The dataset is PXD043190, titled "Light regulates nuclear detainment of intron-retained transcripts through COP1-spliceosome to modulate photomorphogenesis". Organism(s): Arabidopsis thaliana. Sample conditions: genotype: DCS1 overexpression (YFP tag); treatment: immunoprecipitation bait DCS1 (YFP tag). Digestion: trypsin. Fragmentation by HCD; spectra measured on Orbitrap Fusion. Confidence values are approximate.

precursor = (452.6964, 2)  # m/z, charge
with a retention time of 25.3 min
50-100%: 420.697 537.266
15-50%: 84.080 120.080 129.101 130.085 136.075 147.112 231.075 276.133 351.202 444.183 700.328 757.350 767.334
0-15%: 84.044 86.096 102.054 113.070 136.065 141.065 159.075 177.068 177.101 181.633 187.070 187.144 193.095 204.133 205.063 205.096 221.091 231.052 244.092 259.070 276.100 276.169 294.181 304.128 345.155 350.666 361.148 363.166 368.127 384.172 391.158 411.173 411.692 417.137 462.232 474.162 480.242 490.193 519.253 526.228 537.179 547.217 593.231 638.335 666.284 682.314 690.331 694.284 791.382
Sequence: M[Oxidation]GYGEGFK (prob. 0.99)
Modified residues: oxidation on M1
Precursor mass error: -1.6 ppm
Backbone bonds with an ion: 7 of 7
Neutral mass: 903.378 Da
Peak identities:
420.697: precursor-CH4SO++
537.266: y5
147.112: y1
351.202: y3
136.075: immonium Y
129.101: y1-H2O
757.350: y7
130.085: y1-NH3
120.080: immonium F
444.183: precursor-NH3++
84.080: immonium K-NH3
700.328: y6
177.068: a2
205.063: b2
294.181: y2
547.217: b6-CH4SO
304.128: b3-CH4SO
141.065: b2-CH4SO
368.127: b3
480.242: y4
462.232: y4-H2O
244.092: internal GEG
519.253: y5-H2O
187.070: internal GE
694.284: b7-CH4SO
102.054: immonium E
490.193: b5-CH4SO
177.101: internal GF-CO
350.666: y6++
84.044: immonium E-H2O
276.169: y2-H2O
221.091: internal GY
205.096: internal GF
159.075: internal GE-CO
193.095: internal GY-CO
682.314: y6-H2O
361.148: b4-CH4SO
391.158: internal GEGF